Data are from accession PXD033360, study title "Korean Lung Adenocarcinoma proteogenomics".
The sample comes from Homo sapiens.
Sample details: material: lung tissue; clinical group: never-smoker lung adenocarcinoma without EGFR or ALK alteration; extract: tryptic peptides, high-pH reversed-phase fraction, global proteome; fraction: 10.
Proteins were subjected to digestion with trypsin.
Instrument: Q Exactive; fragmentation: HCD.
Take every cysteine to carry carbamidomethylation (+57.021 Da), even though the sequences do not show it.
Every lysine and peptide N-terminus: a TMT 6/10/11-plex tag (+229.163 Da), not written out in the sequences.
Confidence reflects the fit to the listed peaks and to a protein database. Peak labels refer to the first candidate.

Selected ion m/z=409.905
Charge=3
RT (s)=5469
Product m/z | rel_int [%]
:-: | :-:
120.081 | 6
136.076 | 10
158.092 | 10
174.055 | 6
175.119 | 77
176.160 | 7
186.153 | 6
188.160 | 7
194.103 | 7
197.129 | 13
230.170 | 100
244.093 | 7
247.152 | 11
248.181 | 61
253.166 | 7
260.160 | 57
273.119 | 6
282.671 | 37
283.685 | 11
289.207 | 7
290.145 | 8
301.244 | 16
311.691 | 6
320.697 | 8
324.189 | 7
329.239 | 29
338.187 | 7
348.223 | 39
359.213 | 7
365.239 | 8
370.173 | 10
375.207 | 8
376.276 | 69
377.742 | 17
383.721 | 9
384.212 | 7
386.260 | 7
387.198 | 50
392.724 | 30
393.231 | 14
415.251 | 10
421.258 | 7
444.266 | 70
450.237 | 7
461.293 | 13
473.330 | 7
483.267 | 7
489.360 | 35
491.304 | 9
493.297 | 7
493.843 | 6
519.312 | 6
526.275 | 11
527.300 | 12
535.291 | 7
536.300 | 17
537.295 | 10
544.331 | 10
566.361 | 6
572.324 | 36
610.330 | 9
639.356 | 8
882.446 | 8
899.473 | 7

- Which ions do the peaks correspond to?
  175.119 -> y1 +R | 290.145 -> y2 +D | 387.198 -> y3 +P | 194.103 -> y3(2+) | 392.724 -> y6(2+) +QIR | 899.473 -> y7 +D | 450.237 -> y7(2+) | 329.239 -> b1 +V | 444.266 -> b2 +D | 572.324 -> b3 +Q | 421.258 -> b5(2+) +IR | 527.300 -> b7(2+) +PD | 158.092 -> y1-NH3 | 273.119 -> y2-NH3 | 370.173 -> y3-NH3 | 526.275 -> y4-NH3 | 639.356 -> y5-NH3 | 383.721 -> y6-H2O(2+) | 384.212 -> y6-NH3(2+) | 882.446 -> y7-NH3 | 301.244 -> a1 | 544.331 -> a3 | 230.170 -> cleaved tag

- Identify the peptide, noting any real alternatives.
  VDQIRPDR - 99%

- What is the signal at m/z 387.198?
  The identity of the m/z 387.198 peak is y3: the last 3 residues (PDR), charge 1+.

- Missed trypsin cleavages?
  Zero.

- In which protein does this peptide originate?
  Probable ATP-dependent RNA helicase DDX5 (DDX5, P17844), residues 266 to 273; it is shared, with other genes numbering 1.

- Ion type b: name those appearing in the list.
  b1, b2, b3, b5 and b7.